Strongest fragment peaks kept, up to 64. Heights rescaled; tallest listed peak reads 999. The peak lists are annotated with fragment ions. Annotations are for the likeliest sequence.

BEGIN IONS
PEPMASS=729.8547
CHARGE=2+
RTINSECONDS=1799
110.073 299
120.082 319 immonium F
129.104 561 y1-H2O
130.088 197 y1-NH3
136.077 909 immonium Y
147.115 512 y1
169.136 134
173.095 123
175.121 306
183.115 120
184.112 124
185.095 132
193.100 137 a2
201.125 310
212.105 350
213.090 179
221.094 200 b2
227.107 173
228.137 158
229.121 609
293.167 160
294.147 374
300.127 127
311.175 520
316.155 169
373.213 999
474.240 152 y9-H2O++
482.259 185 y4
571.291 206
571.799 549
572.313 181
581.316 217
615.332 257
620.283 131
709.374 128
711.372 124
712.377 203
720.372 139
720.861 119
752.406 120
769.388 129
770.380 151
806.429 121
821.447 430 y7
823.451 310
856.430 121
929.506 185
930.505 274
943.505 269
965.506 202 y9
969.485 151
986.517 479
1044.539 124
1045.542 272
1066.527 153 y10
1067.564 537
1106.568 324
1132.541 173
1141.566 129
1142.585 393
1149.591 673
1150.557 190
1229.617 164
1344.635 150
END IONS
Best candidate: YGGDTGSPEISFTK, 80% / another sequence or form, 20%

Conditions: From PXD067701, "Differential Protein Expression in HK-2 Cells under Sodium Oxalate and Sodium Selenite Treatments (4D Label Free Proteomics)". In terms of species, the sample is from Homo sapiens. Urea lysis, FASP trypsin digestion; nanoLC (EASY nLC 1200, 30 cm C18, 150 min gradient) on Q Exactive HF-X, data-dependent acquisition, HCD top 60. Cleavage enzyme: trypsin. Fragmentation method: HCD.